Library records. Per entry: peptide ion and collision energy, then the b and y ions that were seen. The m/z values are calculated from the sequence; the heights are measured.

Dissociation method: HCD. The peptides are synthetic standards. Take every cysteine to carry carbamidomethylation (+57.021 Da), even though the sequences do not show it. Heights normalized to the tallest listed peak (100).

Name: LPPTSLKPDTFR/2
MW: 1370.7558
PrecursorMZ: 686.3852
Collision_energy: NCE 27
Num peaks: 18
175.119 4 y1
211.144 15 b2
409.245 1 b4
423.235 7 y3
496.277 1 b5
532.790 2 y9++
581.317 20 y10++
609.361 3 b6
629.843 100 y11++
635.315 11 y5
737.456 3 b7
763.410 6 y6
876.494 3 y7
949.535 3 b9
963.526 4 y8
1064.573 3 y9
1161.626 46 y10
1258.679 1 y11

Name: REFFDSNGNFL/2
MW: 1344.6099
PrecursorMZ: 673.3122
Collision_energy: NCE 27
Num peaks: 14
132.102 4 y1
279.170 34 y2
286.151 5 b2
433.219 14 b3
477.209 8 b8++
534.231 5 b9++
580.288 25 b4
607.765 61 b10++
695.315 30 b5
782.347 15 b6
896.390 19 b7
953.411 21 b8
1067.454 100 b9
1214.522 11 b10

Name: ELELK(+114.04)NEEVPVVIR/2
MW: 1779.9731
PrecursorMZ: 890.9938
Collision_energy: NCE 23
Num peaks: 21
175.119 18 y1
243.134 4 b2
288.203 15 y2
372.177 12 b3
387.271 15 y3
485.261 8 b4
583.393 100 y5
648.867 10 y10++
682.461 16 y6
705.409 23 y11++
727.398 17 b5
769.930 24 y12++
811.504 21 y7
841.441 5 b6
940.546 19 y8
970.484 7 b7
1054.589 54 y9
1099.527 10 b8
1198.595 47 b9
1296.727 13 y10
1493.785 5 b12

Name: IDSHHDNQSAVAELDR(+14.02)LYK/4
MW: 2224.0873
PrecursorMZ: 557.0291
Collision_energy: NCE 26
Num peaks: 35
147.113 5 y1
229.118 11 b2
297.192 4 y4++
310.176 2 y2
353.151 2 b6++
410.173 7 b7++
411.248 4 y6++
474.202 14 b8++
475.769 3 y7++
511.287 11 y8++
517.718 9 b9++
560.822 17 y9++
591.636 6 y15+++
593.377 3 y4
596.340 22 y10++
601.619 2 b16+++
602.771 5 b11++
637.322 8 y16+++
638.289 4 b12++
639.313 2 b17+++
639.856 30 y11++
666.333 43 y17+++
702.811 3 b13++
703.886 5 y12++
704.675 100 y18+++
708.404 2 y5
760.907 5 y13++
818.420 5 y14++
819.338 3 b7
821.488 3 y6
886.950 10 y15++
901.924 2 b16++
950.531 3 y7
958.466 3 b17++
1021.568 4 y8

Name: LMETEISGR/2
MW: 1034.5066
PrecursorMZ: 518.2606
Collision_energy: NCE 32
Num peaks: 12
175.119 3 y1
232.140 4 y2
245.132 23 b2
319.172 16 y3
374.174 4 b3
432.257 21 y4
461.719 17 y8++
475.222 6 b4
561.299 18 y5
662.347 49 y6
791.389 100 y7
922.430 27 y8

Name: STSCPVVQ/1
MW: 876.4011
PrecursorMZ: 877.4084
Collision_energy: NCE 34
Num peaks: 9
147.076 18 y1
189.087 26 b2
246.145 85 y2
436.150 21 b4
442.266 100 y4
533.202 9 b5
602.297 11 y5
632.271 21 b6
731.339 8 b7

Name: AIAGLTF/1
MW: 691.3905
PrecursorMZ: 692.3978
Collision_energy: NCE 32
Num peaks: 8
166.086 17 y1
185.128 33 b2
256.166 10 b3
267.134 50 y2
313.187 100 b4
426.271 10 b5
508.277 4 y5
527.319 10 b6

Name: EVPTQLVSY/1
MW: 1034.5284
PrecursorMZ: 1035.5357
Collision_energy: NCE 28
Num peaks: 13
229.118 7 b2
269.113 9 y2
326.171 3 b3
368.182 3 y3
427.219 3 b4
481.266 3 y4
555.277 23 b5
609.324 14 y5
668.361 100 b6
710.372 1 y6
767.430 36 b7
807.425 63 y7
854.462 6 b8

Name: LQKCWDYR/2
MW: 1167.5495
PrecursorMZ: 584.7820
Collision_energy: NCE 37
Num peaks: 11
175.119 12 y1
242.150 10 b2
338.182 100 y2
400.163 4 y5++
453.209 7 y3
464.211 5 y6++
530.276 3 b4
639.289 14 y4
799.319 41 y5
927.414 39 y6
1055.473 4 y7

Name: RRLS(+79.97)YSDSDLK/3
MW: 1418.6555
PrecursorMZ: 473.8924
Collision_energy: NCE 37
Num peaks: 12
147.113 100 y1
157.108 18 b2++
213.650 4 b3++
260.197 74 y2
297.150 5 b4++
375.224 3 y3
426.294 8 b3
462.256 9 y4
479.711 12 b7++
580.740 8 b9++
664.315 7 y6
827.378 3 y7